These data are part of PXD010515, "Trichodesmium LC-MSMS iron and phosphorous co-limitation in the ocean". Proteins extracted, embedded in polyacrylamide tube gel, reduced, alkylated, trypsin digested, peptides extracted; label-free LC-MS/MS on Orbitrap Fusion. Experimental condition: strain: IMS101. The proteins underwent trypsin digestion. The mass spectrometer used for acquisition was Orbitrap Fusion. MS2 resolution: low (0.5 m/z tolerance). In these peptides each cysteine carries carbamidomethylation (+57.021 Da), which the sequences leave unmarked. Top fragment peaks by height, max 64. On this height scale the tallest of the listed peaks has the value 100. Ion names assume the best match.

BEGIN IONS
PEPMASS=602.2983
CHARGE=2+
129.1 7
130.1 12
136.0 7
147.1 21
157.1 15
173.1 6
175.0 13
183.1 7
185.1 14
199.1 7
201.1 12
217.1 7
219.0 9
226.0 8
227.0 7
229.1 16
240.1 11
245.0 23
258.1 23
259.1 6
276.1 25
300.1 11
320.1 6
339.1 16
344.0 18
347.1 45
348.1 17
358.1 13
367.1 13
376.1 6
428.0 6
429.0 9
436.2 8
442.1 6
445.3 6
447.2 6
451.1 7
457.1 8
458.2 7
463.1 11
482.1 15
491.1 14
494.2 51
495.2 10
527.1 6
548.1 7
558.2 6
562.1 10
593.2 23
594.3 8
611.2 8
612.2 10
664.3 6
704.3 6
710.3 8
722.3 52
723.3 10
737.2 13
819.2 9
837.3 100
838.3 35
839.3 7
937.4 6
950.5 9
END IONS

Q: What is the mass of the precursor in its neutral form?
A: In daltons, 1202.582, from (m/z − 1.00728) × 2.

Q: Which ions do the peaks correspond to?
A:
- 147.1: y1 +K
- 276.1: y2 +E
- 347.1: y3 +A
- 494.2: y4 +F
- 722.3: y6 +EV
- 837.3: y7 +D
- 950.5: y8 +L
- 183.1: b2 +[Gln->pyro-Glu]-QA
- 367.1: b4 +AL
- 482.1: b5 +D
- 611.2: b6 +E
- 710.3: b7 +V
- 258.1: y2-H2O
- 704.3: y6-H2O
- 226.0: a3
- 339.1: a4
- 495.2: y4 13C
- 723.3: y6 13C
- 838.3: y7 13C

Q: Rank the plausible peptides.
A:
  [Gln->pyro-Glu]-QAALDEVFAEK - confident, 99%

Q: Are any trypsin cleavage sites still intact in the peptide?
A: Count: 0.